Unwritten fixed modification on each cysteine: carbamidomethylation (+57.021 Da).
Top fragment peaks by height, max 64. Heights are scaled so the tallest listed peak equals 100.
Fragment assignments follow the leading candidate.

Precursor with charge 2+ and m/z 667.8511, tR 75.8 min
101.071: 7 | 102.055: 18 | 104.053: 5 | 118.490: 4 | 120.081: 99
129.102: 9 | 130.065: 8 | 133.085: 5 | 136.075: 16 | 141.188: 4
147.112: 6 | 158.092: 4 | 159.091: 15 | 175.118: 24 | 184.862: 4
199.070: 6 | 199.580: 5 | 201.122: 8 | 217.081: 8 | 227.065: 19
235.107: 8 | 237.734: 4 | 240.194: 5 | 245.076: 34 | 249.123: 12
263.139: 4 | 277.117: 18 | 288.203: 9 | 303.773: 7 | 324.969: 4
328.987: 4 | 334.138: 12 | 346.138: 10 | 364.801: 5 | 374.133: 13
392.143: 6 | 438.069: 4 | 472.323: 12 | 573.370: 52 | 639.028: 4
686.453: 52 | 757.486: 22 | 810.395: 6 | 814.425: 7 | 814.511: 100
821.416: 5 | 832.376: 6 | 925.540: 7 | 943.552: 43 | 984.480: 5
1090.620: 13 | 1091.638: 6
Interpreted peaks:
a1: 102.055
F immonium: 120.081
y1-NH3: 158.092
y1: 175.118
a2: 217.081
b2-H2O: 227.065
b2: 245.076
FE-CO internal: 249.123
FE internal: 277.117
y2: 288.203
FEG internal: 334.138
b3-H2O: 374.133
b3: 392.143
y4: 472.323
y5: 573.370
y6: 686.453
y7: 757.486
y8: 814.511
y9-H2O: 925.540
y9: 943.552
y10: 1090.620
Proposed peptide: EDFEGAITALLR
Confidence in the match: firm, 99%
Elemental formula: C59H95N15O20
Theoretical neutral mass: 1333.6878 Da
Error: -0.1 ppm
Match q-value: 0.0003
Source protein: procollagen-proline 4-dioxygenase (LOC116299395, A0A6P8IE07)
Residues: 129-140
Observed mass: 1333.688 Da

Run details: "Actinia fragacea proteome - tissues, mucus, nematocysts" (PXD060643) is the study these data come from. Organism(s): Actinia fragacea. Recorded for this sample: material: nematocysts; extract: SDT buffer protein extract, trypsin digest. Cleavage enzyme: trypsin. Recorded on Q Exactive HF.